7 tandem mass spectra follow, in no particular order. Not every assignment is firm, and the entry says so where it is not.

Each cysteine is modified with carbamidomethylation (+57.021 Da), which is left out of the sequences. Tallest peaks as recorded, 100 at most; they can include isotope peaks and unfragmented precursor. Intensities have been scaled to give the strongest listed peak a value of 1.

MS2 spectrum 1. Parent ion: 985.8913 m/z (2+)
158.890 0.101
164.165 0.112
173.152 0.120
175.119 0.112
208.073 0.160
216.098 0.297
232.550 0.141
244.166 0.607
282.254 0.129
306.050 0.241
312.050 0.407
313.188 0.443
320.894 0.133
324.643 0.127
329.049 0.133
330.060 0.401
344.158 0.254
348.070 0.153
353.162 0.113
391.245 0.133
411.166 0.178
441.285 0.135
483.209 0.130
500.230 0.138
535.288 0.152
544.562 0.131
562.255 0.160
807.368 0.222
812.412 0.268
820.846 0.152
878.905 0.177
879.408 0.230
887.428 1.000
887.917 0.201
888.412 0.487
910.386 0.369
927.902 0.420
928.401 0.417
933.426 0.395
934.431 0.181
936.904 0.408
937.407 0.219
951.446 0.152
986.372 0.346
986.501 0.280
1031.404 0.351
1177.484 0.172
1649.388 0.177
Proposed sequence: unassigned

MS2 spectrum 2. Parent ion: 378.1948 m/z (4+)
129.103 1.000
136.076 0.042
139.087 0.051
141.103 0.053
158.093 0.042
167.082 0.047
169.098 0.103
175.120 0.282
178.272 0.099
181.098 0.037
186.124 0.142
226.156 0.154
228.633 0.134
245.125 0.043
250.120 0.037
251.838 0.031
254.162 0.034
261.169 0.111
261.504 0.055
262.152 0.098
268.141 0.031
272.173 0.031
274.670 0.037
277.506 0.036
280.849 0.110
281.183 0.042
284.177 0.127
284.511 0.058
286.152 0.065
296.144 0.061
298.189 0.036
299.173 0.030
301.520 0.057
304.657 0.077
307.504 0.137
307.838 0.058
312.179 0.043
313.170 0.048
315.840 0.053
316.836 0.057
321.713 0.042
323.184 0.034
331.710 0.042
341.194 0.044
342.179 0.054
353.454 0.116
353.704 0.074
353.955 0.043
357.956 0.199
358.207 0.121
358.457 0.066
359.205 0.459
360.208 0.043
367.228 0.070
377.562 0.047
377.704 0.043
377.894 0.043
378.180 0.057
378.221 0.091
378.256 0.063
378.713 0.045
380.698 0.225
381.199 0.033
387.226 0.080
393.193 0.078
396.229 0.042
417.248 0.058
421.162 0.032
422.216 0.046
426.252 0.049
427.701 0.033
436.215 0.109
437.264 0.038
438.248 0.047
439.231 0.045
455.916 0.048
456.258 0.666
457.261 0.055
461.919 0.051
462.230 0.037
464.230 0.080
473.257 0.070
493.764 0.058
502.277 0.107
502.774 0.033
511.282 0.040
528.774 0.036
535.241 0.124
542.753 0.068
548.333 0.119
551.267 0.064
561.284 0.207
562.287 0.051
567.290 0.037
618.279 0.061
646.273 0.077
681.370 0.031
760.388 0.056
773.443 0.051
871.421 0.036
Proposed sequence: unidentified

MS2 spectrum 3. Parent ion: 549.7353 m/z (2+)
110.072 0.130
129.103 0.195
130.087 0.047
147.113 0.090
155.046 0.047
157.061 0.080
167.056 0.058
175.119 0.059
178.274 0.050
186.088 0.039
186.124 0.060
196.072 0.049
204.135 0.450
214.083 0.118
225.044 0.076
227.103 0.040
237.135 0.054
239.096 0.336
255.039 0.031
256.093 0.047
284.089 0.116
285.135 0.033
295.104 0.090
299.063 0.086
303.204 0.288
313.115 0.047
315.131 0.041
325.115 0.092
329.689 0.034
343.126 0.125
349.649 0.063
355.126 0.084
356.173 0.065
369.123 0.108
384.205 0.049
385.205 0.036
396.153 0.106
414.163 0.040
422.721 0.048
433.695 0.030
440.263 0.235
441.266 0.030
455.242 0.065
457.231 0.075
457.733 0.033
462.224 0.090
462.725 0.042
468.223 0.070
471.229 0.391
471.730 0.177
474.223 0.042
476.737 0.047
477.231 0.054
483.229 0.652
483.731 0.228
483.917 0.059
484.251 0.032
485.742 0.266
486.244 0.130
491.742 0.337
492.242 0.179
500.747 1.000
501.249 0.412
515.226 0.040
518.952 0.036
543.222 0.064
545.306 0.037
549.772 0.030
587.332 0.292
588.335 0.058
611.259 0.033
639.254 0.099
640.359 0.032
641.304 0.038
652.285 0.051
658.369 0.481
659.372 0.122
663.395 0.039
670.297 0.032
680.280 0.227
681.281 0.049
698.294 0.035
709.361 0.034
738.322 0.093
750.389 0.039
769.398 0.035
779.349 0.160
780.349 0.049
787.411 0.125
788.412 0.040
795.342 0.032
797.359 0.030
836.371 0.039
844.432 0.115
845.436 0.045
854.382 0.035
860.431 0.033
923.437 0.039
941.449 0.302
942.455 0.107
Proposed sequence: no reliable match

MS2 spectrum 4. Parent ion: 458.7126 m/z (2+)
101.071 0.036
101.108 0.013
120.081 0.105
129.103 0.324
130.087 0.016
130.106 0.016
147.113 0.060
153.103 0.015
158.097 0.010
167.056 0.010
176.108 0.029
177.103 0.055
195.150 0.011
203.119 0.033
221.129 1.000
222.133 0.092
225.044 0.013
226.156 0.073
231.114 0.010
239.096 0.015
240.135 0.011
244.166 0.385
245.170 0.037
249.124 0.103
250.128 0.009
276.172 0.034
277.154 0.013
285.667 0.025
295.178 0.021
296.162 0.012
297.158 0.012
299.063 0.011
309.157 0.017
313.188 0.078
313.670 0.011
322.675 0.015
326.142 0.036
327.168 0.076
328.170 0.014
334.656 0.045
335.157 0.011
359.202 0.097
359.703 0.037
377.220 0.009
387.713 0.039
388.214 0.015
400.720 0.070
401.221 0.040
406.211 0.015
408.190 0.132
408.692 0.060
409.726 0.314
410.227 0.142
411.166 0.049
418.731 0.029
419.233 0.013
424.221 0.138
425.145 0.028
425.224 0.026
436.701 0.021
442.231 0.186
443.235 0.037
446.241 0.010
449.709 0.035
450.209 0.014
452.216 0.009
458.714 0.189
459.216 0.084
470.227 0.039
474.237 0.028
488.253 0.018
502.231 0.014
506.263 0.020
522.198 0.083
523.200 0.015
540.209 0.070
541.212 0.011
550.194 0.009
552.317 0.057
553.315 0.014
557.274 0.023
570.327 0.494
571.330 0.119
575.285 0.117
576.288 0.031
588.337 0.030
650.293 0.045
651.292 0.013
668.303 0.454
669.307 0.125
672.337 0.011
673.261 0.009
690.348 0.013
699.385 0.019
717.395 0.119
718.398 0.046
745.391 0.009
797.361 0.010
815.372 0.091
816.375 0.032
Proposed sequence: TFKES(+79.97)PK - confident
Monoisotopic mass: 915.4103 Da
Fragment annotation: Imm-K = 101.11, Imm-F = 120.08, y1-H2O+ = 129.10, y1-NH3+ = 130.09, y1-H2O+ isotope = 130.11, y1+ = 147.11, a2+ = 221.13, a2+ isotope = 222.13, y2-H2O+ = 226.16, b2-H2O+ = 231.11, y2+ = 244.17, y2+ isotope = 245.17, b2+ = 249.12, b2+ isotope = 250.13, int FK = 276.17, y5-H3PO4++ = 285.67, y3-H3PO4+ = 313.19, y5-NH3++ = 326.14, y5++ = 334.66, y5++ isotope = 335.16, b3+ = 377.22, y6++ = 408.19, y6++ isotope = 408.69, p-H3PO4++ = 409.73, p-H3PO4++ isotope = 410.23, y3+ = 411.17, int KES(+79.97) = 425.15, y4-H3PO4+ = 442.23, y4-H3PO4+ isotope = 443.24, p-H2O++ = 449.71, p-H2O++ isotope = 450.21, p++ = 458.71, p++ isotope = 459.22, b4-H2O+ = 488.25, b4+ = 506.26, y4-H2O+ = 522.20, y4-H2O+ isotope = 523.20, y4+ = 540.21, y4+ isotope = 541.21, y5-H3PO4+ = 570.33, y5-H3PO4+ isotope = 571.33, b5-H3PO4+ = 575.29, b5-H3PO4+ isotope = 576.29, y5-H2O+ = 650.29, y5-H2O+ isotope = 651.29, y5+ = 668.30, y5+ isotope = 669.31, b6-H3PO4+ = 672.34, b5+ = 673.26, y6-H3PO4+ = 717.40, y6-H3PO4+ isotope = 718.40, y6-H2O+ = 797.36, y6+ = 815.37, y6+ isotope = 816.38

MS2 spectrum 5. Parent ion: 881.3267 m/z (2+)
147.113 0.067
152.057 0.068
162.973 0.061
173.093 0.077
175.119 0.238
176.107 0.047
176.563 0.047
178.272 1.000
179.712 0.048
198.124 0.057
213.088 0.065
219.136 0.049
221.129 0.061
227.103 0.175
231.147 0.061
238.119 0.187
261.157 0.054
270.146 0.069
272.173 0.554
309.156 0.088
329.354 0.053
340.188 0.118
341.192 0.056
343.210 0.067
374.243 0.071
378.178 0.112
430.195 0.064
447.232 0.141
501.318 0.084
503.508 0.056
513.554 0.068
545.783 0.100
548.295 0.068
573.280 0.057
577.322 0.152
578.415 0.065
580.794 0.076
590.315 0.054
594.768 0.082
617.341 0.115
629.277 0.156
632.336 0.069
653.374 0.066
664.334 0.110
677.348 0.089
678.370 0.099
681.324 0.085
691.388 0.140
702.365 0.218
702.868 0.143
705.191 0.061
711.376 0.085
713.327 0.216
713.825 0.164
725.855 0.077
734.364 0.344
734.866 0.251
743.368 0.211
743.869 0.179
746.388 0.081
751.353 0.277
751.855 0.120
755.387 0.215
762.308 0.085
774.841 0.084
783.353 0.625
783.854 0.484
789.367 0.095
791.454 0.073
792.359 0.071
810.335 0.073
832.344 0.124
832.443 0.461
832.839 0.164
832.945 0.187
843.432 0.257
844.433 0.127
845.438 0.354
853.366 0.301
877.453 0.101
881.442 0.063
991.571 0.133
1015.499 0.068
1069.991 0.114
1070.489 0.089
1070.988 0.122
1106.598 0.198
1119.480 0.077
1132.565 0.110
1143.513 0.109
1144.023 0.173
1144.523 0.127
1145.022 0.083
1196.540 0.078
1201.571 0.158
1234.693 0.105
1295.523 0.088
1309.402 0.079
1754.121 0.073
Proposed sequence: S(+79.97)APAS(+79.97)PTHPGLM(+15.99)S(+79.97)PR - confident
Monoisotopic mass: 1760.6396 Da
Fragment annotation: y1+ = 175.12, b3-H3PO4+ = 238.12, y2+ = 272.17, b4-H3PO4+ = 309.16, y10-H3PO4++ = 545.78, y10++ = 594.77, y11-H3PO4++ = 629.28, y13-H3PO4++ = 713.33, y13-H3PO4++ isotope = 713.83, y7-H3PO4+ = 755.39, y13++ = 762.31, y7-CH4SO+ = 789.37, p-H3PO4++ = 832.34, p-H3PO4++ isotope = 832.84, y7+ = 853.37

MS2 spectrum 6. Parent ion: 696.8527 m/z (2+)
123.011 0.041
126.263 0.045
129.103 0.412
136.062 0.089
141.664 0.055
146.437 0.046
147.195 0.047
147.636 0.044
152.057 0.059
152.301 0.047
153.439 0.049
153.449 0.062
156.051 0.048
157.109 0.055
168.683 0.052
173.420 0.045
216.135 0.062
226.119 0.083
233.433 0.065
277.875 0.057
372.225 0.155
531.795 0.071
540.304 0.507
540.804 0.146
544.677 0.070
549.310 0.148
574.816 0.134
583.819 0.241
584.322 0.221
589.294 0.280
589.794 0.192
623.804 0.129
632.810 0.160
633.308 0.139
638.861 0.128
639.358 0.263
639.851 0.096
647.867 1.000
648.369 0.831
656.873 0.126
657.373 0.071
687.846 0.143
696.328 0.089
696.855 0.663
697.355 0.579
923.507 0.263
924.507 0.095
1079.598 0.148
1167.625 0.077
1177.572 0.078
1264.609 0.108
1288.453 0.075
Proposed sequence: no confident match

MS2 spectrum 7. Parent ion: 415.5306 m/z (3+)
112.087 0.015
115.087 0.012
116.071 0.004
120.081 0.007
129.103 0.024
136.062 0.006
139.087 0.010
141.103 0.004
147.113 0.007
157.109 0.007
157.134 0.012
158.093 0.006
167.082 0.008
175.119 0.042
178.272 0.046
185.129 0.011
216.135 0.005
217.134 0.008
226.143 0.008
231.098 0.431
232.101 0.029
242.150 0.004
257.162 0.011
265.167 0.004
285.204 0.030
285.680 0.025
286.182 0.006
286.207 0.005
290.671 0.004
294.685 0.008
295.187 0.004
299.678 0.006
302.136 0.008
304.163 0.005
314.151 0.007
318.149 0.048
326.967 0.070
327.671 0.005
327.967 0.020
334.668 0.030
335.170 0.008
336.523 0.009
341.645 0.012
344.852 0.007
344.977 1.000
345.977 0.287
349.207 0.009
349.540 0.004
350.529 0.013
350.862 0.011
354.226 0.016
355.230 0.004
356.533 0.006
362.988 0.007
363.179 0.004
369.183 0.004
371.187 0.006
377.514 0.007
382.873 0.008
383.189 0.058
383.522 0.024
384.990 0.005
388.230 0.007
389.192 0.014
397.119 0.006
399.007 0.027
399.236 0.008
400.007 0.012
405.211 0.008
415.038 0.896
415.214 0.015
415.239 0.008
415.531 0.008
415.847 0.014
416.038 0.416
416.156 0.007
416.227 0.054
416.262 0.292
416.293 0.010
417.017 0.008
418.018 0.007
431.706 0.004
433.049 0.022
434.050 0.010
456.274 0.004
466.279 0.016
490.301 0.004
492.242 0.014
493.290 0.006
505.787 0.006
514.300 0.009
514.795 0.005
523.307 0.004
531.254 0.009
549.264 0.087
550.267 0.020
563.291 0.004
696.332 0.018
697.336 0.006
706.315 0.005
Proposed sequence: no peptide assigned

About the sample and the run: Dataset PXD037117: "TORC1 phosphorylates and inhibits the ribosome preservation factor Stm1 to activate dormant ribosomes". The study's record names Saccharomyces cerevisiae and Homo sapiens. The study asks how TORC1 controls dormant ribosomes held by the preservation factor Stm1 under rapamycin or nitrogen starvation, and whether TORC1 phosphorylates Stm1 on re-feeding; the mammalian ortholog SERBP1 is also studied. MS/MS acquired on Orbitrap Fusion Lumos.